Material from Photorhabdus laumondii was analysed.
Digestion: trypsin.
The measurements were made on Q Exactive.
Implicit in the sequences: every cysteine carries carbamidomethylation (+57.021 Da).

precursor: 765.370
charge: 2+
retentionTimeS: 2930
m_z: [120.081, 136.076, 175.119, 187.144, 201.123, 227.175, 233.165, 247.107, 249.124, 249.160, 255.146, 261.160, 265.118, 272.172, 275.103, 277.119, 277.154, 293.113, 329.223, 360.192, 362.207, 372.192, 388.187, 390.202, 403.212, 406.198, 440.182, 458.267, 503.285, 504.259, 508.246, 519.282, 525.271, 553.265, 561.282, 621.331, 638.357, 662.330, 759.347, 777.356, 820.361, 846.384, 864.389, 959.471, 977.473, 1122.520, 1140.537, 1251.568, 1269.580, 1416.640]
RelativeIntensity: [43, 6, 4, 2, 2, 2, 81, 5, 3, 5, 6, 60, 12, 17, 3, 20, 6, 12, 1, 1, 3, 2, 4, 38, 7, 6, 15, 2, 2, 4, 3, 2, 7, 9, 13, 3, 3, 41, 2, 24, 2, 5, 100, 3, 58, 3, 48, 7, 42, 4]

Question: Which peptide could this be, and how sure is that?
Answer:
1. LFEYLSDTGTMPR (confidence 99%)

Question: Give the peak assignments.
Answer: 864.389 y8, 233.165 a2, 261.160 b2, 977.473 y9, 1140.537 y10, 120.081 immonium F, 1269.580 y11, 662.330 y6, 390.202 b3, 777.356 y7, 277.119 internal-FE, 272.172 y2, 440.182 internal-FEY, 561.282 y5, 293.113 internal-EY, 265.118 internal-EY-CO, 553.265 b4, 1251.568 y11-H2O, 525.271 a4, 403.212 y3, 406.198 internal-EYL, 136.076 immonium Y, 277.154 internal-YL, 255.146 y2-NH3, 846.384 y8-H2O, 249.160 internal-YL-CO, 1416.640 y12, 388.187 internal-EYL-H2O, 504.259 y4, 175.119 y1, 249.124 internal-FE-CO, 959.471 y9-H2O, 275.103 internal-EY-H2O, 362.207 a3, 1122.520 y10-H2O, 201.123 internal-LS, 372.192 b3-H2O, 759.347 y7-H2O